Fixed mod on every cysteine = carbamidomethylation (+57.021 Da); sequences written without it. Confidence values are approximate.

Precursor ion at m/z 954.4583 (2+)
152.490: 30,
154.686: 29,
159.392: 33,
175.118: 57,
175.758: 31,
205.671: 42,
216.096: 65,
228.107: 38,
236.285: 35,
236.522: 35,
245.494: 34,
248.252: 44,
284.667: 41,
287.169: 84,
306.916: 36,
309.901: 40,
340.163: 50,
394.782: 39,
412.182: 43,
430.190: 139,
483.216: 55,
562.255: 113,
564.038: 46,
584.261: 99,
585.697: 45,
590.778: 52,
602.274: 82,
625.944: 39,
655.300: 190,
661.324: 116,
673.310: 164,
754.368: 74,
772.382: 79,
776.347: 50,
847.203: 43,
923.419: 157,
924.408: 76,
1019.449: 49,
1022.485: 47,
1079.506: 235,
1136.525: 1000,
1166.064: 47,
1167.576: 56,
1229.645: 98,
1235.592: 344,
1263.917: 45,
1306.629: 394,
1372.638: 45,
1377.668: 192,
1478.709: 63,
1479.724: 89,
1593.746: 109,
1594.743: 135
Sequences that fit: {"TGGVDTAAVGGVFDVSNADR": "99%"}
Share of listed intensity explained: 75% | Protein: Creatine kinase B-type (CKB, P12277) | Protein positions: 322-341 | Measured neutral mass: 1906.902 Da | Termini: one end was not made by the enzyme | Order not fixed by the main ion series: T1-G3, S16-D19
Peak annotations: 175.118 y1 | 216.096 b3 | 412.182 b5-H2O | 430.190 b5 | 562.255 y5 | 584.261 b7-H2O | 602.274 b7 | 655.300 b8-H2O | 661.324 y6 | 673.310 b8 | 754.368 b9-H2O | 772.382 b9 | 776.347 y7 | 923.419 y8 | 1022.485 y9 | 1079.506 y10 | 1136.525 y11 | 1235.592 y12 | 1306.629 y13 | 1377.668 y14 | 1478.709 y15 | 1479.724 y15 13C | 1593.746 y16 | 1594.743 y16 13C

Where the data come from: Derived from Homo sapiens. Proteolysis: trypsin. Instrument used: Orbitrap Fusion Lumos. Fragmentation used: HCD.